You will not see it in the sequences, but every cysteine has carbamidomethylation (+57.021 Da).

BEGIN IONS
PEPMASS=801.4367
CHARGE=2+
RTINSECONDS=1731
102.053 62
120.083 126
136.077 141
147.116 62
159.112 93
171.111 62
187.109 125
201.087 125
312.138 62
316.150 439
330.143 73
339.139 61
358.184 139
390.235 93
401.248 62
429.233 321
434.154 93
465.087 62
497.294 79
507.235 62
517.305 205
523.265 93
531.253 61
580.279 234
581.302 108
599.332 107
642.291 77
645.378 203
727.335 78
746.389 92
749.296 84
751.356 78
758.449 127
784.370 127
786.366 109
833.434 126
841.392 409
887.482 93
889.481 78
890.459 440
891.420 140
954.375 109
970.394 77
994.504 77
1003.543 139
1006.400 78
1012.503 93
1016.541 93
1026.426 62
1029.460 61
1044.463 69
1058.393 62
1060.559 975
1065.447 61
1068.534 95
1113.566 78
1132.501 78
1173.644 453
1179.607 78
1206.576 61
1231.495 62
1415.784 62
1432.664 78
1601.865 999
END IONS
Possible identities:
* SVEIIGLGSGAEVDKK, probability 99%
Mods: none | Chemical formula: C69H120N18O25 | Precursor mass error: -5.2 ppm | Intensity explained: 48% | Bonds covered: 9 of 15 | Protein: Leucine aminopeptidase 1-like (E5676_scaffold546G00410, A0A5D3BBT1) | Residues: 242-257 | Organism: Cucumis melo | Residues the ladder does not order: S1-V2, S9-E12, D14-K16
Annotation: 102.05 = imm E | 159.11 = a2 | 187.11 = b2 | 316.15 = b3 | 390.24 = y3 | 429.23 = b4 | 599.33 = b6 | 833.43 = y8 | 890.46 = y9 | 1003.54 = y10 | 1060.56 = y11 | 1113.57 = b12 | 1173.64 = y12 | 1415.78 = y14 | 1601.87 = prec

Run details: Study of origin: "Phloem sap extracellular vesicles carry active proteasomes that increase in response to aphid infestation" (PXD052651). The specimen is from Cucumis melo var. momordica. Conditions of this sample: material: phloem sap extracellular vesicles. Proteolytic enzyme: trypsin. The instrument used was TripleTOF 5600.